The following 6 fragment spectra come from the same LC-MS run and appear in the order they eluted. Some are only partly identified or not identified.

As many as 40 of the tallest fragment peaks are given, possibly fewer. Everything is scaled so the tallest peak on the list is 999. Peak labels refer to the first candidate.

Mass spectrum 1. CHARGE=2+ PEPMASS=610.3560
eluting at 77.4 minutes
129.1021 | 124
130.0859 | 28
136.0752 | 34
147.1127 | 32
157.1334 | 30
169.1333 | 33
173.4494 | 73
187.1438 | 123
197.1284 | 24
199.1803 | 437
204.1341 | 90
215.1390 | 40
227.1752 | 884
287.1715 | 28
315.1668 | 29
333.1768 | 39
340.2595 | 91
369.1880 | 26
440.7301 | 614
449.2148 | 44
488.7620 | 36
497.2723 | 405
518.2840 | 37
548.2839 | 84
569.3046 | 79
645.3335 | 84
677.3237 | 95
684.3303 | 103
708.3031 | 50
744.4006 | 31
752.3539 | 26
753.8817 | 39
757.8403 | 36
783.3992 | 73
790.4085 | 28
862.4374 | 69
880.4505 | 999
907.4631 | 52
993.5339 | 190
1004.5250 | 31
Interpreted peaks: 147.11 (y1+ +K), 204.13 (y2+ +G), 333.18 (y3+ +E), 569.30 (y5+ +HV), 684.33 (y6+ +D), 783.40 (y7+ +V), 880.45 (y8+ +P), 440.73 (y8++), 993.53 (y9+ +L), 497.27 (y9++), 227.18 (b2+ +LL), 340.26 (b3+ +L), 129.10 (y1-H2O+), 130.09 (y1-NH3+), 315.17 (y3-H2O+), 862.44 (y8-H2O+), 488.76 (y9-NH3++), 199.18 (a2+), 169.13 (internal PV-CO), 197.13 (internal PV), 449.21 (internal PVDH), 548.28 (internal PVDHV), 677.32 (internal PVDHVE)
Ranking:
- LLLPVDHVEGK: 0.99
PTMs: none; Calculated mass: 1218.6972 Da

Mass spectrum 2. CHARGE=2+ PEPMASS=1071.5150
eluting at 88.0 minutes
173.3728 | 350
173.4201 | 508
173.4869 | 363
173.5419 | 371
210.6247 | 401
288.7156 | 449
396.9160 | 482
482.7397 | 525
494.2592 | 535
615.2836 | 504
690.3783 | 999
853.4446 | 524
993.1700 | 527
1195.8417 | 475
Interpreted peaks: 494.26 (y4+), 690.38 (y6+ +PV), 853.44 (y7+ +Y)
Ranking:
- AISDKADDSATVDYPVFEAK: 0.60

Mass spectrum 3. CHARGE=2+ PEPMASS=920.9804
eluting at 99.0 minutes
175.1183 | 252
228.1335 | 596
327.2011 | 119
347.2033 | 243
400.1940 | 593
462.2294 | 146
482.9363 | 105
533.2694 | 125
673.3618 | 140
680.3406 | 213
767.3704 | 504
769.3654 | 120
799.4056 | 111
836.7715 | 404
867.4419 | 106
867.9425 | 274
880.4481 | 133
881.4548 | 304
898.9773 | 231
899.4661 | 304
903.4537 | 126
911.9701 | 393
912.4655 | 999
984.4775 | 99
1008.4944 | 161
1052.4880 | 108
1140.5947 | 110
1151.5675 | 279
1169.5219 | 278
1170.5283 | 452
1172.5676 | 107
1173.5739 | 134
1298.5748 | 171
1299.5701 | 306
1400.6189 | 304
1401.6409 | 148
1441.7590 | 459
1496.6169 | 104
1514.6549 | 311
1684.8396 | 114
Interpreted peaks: 175.12 (y1+ +R), 1140.59 (y10+), 1441.76 (y13+ +TSI), 1684.84 (y15+ +QD), 400.19 (b3+ +RQD), 1052.49 (b9+), 1151.57 (b10+ +V), 673.36 (y6-NH3+), 911.97 (p-H2O++), 912.47 (p-NH3++)
Ranking:
- RQDTSIYSTVPISFAR: 0.90
PTMs: none; Calculated mass: 1839.9479 Da

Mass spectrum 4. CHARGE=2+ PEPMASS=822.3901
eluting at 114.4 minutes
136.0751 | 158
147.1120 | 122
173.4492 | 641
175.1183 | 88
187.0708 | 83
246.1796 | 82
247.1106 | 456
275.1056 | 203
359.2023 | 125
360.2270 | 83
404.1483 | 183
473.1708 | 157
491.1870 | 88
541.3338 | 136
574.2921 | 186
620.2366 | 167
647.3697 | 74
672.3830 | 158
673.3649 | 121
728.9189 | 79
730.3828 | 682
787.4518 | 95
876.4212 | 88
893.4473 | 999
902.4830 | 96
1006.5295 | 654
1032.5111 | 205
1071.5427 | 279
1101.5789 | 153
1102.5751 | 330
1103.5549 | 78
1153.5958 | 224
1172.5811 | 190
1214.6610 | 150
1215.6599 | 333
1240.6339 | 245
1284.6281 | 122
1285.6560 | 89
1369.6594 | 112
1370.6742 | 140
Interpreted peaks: 175.12 (y1+ +R), 359.20 (y3+ +PS), 574.29 (y5+ +NT), 673.36 (y6+ +V), 730.38 (y7+ +G), 893.45 (y8+ +Y), 1006.53 (y9+ +I), 1153.60 (y10+ +F), 1240.63 (y11+ +S), 1369.66 (y12+ +E), 275.11 (b2+ +C[+58.0055]I), 404.15 (b3+ +E), 876.42 (y8-NH3+), 473.17 (b4-H2O+), 620.24 (b5-H2O+), 247.11 (a2+), 136.08 (immonium Y), 1370.67 (y12+ 13C)
Ranking:
- C[+58.0055]IESFIYGVNTPSR: 0.90

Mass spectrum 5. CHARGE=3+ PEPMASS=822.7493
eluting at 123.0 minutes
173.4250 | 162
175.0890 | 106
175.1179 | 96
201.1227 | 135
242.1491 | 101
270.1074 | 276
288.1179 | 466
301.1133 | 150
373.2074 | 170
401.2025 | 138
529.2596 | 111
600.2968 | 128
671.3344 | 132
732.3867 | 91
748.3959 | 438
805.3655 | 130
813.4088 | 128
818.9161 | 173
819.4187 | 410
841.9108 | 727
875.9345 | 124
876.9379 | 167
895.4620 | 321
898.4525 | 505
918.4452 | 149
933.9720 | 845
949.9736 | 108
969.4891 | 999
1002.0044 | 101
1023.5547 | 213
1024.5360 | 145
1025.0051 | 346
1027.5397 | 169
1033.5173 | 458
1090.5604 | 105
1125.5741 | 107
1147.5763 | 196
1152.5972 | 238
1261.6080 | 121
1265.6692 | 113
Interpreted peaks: 175.12 (y1+ +R), 748.40 (y6+), 895.46 (y7+ +F), 1023.55 (y8+ +K), 1152.60 (y9+ +E), 841.91 (y14++), 898.45 (y15++ +I), 933.97 (y16++ +A), 969.49 (y17++ +A), 1033.52 (y18++ +Q), 1147.58 (y20++ +DL), 288.12 (b3+ +ATD), 401.20 (b4+ +L), 529.26 (b5+ +Q), 600.30 (b6+ +A), 671.33 (b7+ +A), 1025.01 (y18-NH3++), 270.11 (b3-H2O+), 949.97 (b18-H2O++), 373.21 (a4+), 242.15 (internal LQ)
Ranking:
- ATDLQAAIGC[+58.0055]AQIEKFPTFVER: 0.90
From protein: DegT/DnrJ/EryC1/StrS aminotransferase family protein (CLOSTASPAR_05571, C0D8H3); Taxon: [Clostridium] asparagiforme

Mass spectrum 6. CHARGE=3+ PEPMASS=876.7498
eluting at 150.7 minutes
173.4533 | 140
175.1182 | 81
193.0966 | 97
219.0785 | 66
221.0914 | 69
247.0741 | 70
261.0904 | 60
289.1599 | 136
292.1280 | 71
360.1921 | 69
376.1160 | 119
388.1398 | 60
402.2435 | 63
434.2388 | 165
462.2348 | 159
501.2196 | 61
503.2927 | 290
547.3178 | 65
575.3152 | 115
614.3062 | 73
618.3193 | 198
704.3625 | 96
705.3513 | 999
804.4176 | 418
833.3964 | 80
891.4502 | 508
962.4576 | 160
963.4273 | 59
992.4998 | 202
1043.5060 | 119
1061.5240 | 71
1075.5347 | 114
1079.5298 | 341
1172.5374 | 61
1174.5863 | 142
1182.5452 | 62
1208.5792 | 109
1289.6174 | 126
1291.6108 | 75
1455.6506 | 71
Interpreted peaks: 175.12 (y1+ +R), 289.16 (y2+ +N), 402.24 (y3+ +I), 503.29 (y4+ +T), 618.32 (y5+ +D), 705.35 (y6+ +S), 804.42 (y7+ +V), 891.45 (y8+ +S), 992.50 (y9+ +T), 1079.53 (y10+ +S), 1208.58 (y11+ +E), 221.09 (b2+ +GY), 292.13 (b3+ +A), 462.23 (b5+ +GL), 575.32 (b6+ +L), 704.36 (b7+ +E), 833.40 (b8+ +E), 962.46 (b9+ +E), 1075.53 (b10+ +I), 1174.59 (b11+ +V), 1289.62 (b12+ +D), 1061.52 (y10-H2O+), 193.10 (a2+), 434.24 (a5+), 219.08 (internal DM-CO), 247.07 (internal DM), 261.09 (internal ME), 376.12 (internal DME), 501.22 (internal LEEE)
Ranking:
- GYAGLLEEEIVDMESTSVSDTINR: 0.99
PTMs: none; Calculated mass: 2627.2272 Da; From protein: ATP-dependent 6-phosphofructokinase (pfkA, A0A3E2V1S3); Taxon: Enterocloster citroniae

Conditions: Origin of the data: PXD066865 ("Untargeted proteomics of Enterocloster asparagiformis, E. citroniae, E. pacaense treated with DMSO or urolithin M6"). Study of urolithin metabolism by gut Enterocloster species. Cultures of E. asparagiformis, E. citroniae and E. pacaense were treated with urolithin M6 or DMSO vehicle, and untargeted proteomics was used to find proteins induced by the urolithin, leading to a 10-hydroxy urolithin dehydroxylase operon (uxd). Sample conditions: material: cell lysate; treatment: vehicle (DMSO); time: 4 h. The protease used was trypsin. Tandem mass spectra were obtained on Orbitrap Fusion.